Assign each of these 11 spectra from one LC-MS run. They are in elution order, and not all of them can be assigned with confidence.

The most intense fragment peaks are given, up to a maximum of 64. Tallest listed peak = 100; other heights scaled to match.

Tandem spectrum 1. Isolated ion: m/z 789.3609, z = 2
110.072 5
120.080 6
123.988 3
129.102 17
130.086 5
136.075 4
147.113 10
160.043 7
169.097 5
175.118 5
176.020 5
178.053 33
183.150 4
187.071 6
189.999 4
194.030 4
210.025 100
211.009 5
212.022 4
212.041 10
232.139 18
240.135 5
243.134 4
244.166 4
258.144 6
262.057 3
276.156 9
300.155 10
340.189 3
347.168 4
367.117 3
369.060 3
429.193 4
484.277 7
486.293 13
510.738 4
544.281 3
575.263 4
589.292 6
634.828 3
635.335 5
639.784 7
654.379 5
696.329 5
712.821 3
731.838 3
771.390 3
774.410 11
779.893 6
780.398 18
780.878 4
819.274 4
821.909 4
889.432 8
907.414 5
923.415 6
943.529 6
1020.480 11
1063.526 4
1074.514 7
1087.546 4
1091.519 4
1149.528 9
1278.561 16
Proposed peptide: DAIEEMN[+0.9840]GKELDGR 0.98
Precursor mass error: +2.1 ppm
Bonds covered: 11 of 13
Matched peaks:
  232.139 y2
  1278.561 y11
  1020.480 y9
  774.410 y7
  300.155 b3
  1149.528 y10
  889.432 y8
  639.784 y11++
  187.071 b2
  589.292 y5
  175.118 y1
  696.329 y12++
  347.168 y3
  510.738 y9++
  575.263 y10++
  429.193 b4
  731.838 y13++

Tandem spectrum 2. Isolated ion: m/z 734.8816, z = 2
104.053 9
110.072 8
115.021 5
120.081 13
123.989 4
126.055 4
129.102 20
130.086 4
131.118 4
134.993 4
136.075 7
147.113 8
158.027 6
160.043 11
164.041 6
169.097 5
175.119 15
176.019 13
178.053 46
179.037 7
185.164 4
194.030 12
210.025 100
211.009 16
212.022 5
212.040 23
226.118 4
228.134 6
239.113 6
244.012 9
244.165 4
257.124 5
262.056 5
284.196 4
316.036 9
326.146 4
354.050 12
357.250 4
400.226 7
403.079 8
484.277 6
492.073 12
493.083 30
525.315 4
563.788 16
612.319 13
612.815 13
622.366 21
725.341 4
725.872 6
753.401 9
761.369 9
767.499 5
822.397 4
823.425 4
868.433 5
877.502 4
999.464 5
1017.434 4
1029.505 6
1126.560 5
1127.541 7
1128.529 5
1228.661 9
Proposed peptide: IVQQMDMPPPGVR selected as M+1 0.90
Bonds covered: 7 of 12
Matched peaks:
  622.366 y6
  175.119 y1
  104.053 imm. M
  753.401 y7
  1127.541 y10
  725.872 precursor-NH3++
  999.464 y9
  868.433 y8
  185.164 a2
  525.315 y5

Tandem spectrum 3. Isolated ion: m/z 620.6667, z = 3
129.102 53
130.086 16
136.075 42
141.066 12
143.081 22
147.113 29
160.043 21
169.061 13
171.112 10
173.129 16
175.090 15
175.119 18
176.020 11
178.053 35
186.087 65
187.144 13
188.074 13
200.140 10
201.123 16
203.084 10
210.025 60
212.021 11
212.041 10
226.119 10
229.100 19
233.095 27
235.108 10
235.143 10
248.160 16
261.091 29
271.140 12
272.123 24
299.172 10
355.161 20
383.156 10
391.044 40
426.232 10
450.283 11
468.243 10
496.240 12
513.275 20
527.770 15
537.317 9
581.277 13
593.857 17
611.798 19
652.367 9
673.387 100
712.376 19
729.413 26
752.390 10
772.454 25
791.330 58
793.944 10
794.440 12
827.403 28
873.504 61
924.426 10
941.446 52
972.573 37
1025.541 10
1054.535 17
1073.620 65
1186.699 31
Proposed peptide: AAMEN[+0.9840]GVLTVTVPKAETK 0.90
Precursor mass error: +3.9 ppm
Bonds covered: 11 of 17
Matched peaks:
  673.387 y6
  1073.620 y10
  873.504 y8
  129.102 y1-H2O
  972.573 y9
  1186.699 y11
  147.113 y1
  729.413 y14++
  772.454 y7
  272.123 int N[+0.9840]GV
  143.081 b2
  593.857 y11++
  130.086 y1-NH3
  248.160 y2
  794.440 y15++ M+1
  426.232 int PKAE
  793.944 y15++
  537.317 y10++

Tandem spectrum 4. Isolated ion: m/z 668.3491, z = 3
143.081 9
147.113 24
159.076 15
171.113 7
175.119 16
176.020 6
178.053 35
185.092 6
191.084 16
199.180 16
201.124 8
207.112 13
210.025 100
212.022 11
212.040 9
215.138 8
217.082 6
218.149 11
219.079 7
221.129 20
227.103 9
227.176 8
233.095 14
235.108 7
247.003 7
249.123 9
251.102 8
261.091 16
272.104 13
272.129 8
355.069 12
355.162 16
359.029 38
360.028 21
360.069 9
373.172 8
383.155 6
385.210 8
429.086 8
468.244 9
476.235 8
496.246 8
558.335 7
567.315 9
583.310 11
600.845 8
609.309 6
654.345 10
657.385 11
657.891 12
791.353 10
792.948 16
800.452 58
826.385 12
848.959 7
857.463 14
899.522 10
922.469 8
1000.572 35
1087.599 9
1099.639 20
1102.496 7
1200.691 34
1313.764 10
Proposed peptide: ASMEN[+0.9840]GVLTVTVPKVEEAK 0.90
Precursor mass error: -1.9 ppm
Bonds covered: 12 of 18
Matched peaks:
  800.452 y7
  1000.572 y9
  1200.691 y11
  147.113 y1
  1099.639 y10
  792.948 y15++
  159.076 b2
  857.463 y16++
  272.104 b3-H2O
  657.891 y12++ M+1
  218.149 y2
  657.385 y12++
  583.310 int PKVEE
  654.345 int PKVEEA
  899.522 y8
  1313.764 y12
  201.124 y2-NH3
  600.845 y11++
  385.210 int N[+0.9840]GVL
  476.235 y4
  848.959 y16-NH3++

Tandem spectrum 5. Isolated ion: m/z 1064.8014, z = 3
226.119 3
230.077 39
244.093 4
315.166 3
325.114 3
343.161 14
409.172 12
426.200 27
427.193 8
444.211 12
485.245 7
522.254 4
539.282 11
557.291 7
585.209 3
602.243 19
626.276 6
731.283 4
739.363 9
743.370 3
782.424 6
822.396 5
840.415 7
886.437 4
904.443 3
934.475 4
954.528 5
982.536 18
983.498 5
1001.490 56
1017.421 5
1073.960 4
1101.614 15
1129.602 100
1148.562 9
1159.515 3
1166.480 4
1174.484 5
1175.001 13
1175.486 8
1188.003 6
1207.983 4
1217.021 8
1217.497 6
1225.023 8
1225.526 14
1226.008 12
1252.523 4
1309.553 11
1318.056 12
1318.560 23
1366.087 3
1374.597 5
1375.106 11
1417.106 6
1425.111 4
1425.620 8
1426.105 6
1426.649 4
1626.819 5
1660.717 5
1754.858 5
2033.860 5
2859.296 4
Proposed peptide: DNLTLWTSDLNEEGDERTKGADEPQDEN selected as M+1 0.65; or DNLTLWTSDLN[+0.9840]EEGDERTKGADEPQDEN 0.25
Matched peaks (best match):
  230.077 b2
  426.200 b4-H2O
  1318.560 y23++ M+1
  602.243 y5
  343.161 b3
  1225.526 y22++ M+1
  444.211 b4
  1318.056 y23++
  539.282 b5-H2O
  1375.106 y24++ M+1
  1309.553 y23-NH3++
  1425.620 y25++ M+1
  1225.023 y22++
  557.291 b5
  1374.597 y24++
  1660.717 y15
  1174.484 y21++
  731.283 y6
  244.093 y2-H2O
  1425.111 y25++
  1366.087 y24-NH3++
  315.166 a3
  743.370 b6
  585.209 y5-NH3

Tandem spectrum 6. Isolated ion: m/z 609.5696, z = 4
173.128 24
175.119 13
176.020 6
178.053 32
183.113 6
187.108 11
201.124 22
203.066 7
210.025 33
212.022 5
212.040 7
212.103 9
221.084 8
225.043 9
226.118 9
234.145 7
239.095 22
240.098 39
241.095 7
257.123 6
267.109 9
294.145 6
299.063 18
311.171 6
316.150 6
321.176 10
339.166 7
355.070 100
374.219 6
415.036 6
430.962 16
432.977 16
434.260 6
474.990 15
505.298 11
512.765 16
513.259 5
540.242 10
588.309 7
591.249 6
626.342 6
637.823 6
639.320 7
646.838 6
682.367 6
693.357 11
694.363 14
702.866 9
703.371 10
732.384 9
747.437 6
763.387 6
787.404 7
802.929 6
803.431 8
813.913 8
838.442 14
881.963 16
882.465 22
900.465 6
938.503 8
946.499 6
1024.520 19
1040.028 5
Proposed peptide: QQVSDLSASLKAAEEENKAISSK selected as M+2 0.99
Bonds covered: 12 of 22
Matched peaks:
  240.098 b2-NH3
  882.465 y17++ M+1
  881.963 y17++
  838.442 y16++
  694.363 y13-NH3++
  505.298 y5
  693.357 y20+++
  321.176 y3
  540.242 b5-H2O
  703.371 y13++ M+1
  702.866 y13++
  803.431 y15++ M+1
  938.503 y18++
  588.309 y17+++
  339.166 b3-NH3
  234.145 y2
  257.123 b2
  802.929 y15++
  374.219 y7++
  434.260 y4
  747.437 y7
  316.150 int SDL

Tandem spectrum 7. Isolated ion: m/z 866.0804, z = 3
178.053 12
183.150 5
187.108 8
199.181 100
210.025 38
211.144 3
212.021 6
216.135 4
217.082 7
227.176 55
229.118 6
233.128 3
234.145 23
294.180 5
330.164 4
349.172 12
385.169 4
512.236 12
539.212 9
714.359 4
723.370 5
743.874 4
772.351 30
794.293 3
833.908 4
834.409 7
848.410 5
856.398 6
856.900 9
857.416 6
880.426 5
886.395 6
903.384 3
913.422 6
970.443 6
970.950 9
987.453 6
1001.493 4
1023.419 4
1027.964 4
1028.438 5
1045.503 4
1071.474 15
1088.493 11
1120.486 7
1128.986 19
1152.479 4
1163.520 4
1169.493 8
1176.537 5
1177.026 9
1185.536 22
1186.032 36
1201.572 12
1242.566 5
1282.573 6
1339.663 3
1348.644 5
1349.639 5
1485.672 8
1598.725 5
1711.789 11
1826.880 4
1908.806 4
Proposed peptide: IIIDSN[+0.9840]NNPEHFLTTNPYYDSK 0.75; or IIIDSNN[+0.9840]NPEHFLTTNPYYDSK 0.20
Matched peaks (best match):
  199.181 a2
  227.176 b2
  1186.032 y20++ M+1
  772.351 y6
  234.145 y2
  1185.536 y20++
  1128.986 y19++
  1071.474 y18++
  1201.572 y10
  512.236 y4
  349.172 y3
  1088.493 y9
  1711.789 y14
  970.950 y16++ M+1
  856.900 y14++ M+1
  1177.026 y20-NH3++
  539.212 int PYYD
  229.118 int ID
  856.398 y14++
  913.422 y15++
  970.443 y16++
  886.395 y7
  1349.639 y11 M+1
  1348.644 y11
  216.135 y2-H2O
  1027.964 y17++

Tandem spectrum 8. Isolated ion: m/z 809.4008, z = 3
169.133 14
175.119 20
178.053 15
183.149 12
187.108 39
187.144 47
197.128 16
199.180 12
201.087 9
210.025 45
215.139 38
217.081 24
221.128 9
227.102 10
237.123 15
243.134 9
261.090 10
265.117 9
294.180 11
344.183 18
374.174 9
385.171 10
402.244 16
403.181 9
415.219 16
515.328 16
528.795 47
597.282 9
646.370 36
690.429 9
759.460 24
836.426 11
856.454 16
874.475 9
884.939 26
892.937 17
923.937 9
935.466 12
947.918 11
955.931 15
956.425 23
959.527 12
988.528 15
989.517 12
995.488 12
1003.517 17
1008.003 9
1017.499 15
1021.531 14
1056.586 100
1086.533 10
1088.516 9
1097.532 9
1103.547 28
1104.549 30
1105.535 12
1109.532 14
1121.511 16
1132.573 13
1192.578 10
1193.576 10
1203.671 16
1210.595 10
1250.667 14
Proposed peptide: unassigned

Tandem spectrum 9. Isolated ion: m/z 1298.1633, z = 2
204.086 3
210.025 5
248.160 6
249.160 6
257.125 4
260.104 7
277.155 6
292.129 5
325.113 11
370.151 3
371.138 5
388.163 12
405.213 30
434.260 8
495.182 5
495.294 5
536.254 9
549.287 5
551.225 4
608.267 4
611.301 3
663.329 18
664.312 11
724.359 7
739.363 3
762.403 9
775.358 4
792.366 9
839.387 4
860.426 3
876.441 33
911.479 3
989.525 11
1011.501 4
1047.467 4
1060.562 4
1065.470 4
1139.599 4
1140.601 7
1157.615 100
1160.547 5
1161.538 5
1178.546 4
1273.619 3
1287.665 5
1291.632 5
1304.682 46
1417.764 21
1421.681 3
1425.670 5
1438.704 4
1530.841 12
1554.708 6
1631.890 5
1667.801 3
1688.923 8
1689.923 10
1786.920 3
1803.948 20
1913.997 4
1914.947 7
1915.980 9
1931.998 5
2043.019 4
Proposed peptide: LYQMQQN[+0.9840]GTLLFPAINVNDSVTK 0.98
Precursor mass error: +2.7 ppm
Bonds covered: 19 of 22
Matched peaks:
  1157.615 y11
  1304.682 y12
  876.441 y8
  405.213 b3
  1417.764 y13
  1803.948 y17
  663.329 y6
  388.163 int QMQ
  1530.841 y14
  989.525 y9
  664.312 b5
  1689.923 y16 M+1
  792.366 b6
  762.403 y7
  536.254 b4
  434.260 y4
  1688.923 y16
  260.104 int QM
  277.155 b2
  249.160 a2
  248.160 y2
  1931.998 y18
  292.129 int YQ
  549.287 y5
  1631.890 y15
  1291.632 b11
  1287.665 y12-NH3
  495.294 int PAINV
  1160.547 b10-H2O
  551.225 int YQMQ
  1178.546 b10
  1065.470 b9
  2043.019 y19-NH3
  1139.599 y11-H2O
  1060.562 y10
  1913.997 y18-H2O
  1438.704 b12
  257.125 int QQ
  1421.681 b12-NH3
  1273.619 b11-H2O
  1786.920 y17-NH3

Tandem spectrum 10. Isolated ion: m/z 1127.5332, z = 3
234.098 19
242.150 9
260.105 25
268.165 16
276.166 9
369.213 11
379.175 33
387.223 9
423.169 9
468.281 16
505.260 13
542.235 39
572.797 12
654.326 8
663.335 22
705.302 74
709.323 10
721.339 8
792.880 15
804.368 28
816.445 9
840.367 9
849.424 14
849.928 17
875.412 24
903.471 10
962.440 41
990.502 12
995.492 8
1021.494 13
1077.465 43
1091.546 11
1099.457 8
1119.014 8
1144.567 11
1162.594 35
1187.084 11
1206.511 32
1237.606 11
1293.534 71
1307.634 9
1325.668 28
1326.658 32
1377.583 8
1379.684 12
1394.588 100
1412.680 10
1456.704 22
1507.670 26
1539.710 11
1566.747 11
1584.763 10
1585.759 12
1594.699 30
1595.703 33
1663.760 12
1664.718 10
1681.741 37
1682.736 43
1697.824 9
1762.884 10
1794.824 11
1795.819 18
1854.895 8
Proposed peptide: ATLTVDKSSSTAYM[+15.9949]QLSSLTSEDSAVYYC[+57.0215]AI selected as M+2 0.60
Matched peaks:
  1162.594 b12
  1325.668 b13
  663.335 b13++
  268.165 b3-H2O
  468.281 b5-H2O
  572.797 b12-H2O++
  990.502 b10
  369.213 b4-H2O
  1144.567 b12-H2O
  1091.546 b11
  903.471 b9
  1307.634 b13-H2O
  816.445 b8
  387.223 b4
  654.326 b13-H2O++

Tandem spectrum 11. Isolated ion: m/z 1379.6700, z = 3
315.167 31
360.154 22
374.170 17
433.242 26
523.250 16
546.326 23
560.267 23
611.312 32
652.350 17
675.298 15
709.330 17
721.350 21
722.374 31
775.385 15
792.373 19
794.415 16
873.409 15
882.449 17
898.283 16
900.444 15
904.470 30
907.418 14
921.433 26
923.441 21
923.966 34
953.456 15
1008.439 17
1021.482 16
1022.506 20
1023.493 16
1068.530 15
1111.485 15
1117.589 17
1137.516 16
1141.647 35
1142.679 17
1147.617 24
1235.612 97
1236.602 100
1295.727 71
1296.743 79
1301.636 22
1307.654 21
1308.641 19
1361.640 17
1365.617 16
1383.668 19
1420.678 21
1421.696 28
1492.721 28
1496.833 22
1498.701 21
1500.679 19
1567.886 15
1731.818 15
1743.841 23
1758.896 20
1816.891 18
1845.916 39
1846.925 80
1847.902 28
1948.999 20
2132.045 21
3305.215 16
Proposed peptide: TNVFDPFSLDVFDPFEGFLTPSGLANAPAMDVAAFTNAK selected as M+3 0.30; or TN[+0.9840]VFDPFSLDVFDPFEGFLTPSGLANAPAMDVAAFTNAK selected as M+2 0.15; or TNVFDPFSLDVFDPFEGFLTPSGLAN[+0.9840]APAMDVAAFTNAK selected as M+2 0.15
Matched peaks (best match):
  1235.612 b11
  1846.925 y19 M+1
  1845.916 y19
  722.374 y7
  315.167 b3
  433.242 y4
  1420.678 y14
  1021.482 b9
  1365.617 b12-NH3
  1731.818 y18-NH3

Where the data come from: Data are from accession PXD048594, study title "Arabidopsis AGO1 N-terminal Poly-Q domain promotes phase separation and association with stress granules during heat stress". Sample from Arabidopsis thaliana. The sample: material: seedlings, GFP immunoprecipitate. Enzymatic digestion was performed using trypsin. Which instrument? Q Exactive Plus.